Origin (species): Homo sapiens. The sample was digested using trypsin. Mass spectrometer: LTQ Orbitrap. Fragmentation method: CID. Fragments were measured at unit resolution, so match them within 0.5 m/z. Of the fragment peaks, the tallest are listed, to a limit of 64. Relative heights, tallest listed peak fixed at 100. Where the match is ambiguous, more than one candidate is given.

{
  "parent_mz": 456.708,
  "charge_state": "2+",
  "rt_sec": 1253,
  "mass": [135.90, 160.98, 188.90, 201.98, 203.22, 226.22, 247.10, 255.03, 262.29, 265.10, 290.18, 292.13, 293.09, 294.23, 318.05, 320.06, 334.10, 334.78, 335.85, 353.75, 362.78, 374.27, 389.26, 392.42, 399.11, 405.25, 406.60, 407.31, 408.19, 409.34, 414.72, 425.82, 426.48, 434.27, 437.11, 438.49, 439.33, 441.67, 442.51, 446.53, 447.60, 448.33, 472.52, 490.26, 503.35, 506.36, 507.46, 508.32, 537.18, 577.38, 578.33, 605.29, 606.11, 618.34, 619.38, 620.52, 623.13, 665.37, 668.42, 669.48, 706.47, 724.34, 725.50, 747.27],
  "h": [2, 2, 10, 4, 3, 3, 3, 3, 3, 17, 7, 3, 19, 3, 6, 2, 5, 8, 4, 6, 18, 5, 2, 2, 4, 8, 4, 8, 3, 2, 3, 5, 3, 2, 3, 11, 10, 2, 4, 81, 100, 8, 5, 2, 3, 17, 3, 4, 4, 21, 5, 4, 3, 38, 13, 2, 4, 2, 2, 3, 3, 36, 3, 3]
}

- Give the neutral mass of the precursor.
  Computed: 911.401 Da. Method: (m/z − 1.00728) × 2.

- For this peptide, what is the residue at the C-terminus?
  Arginine, R.

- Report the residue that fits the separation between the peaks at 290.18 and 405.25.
  Delta = 115.07; match: aspartate (D) (residue mass 115.03).

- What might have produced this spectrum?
  STFATDDR (99%)

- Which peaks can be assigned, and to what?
  447.60: parent-H2O^2
724.34: y(6)
577.38: y(5)
362.78: y(6)^2
506.36: y(4)
407.31: b(4)
405.25: y(3)
290.18: y(2)
578.33: y(5) isotope
605.29: b(6)-H2O
508.32: b(5)
408.19: b(4) isotope
507.46: y(4) isotope
725.50: y(6) isotope
706.47: y(6)-H2O
490.26: b(5)-H2O
389.26: b(4)-H2O

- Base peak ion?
  The peak at m/z 447.60 belongs to parent-H2O^2, i.e. the whole peptide after loss of water.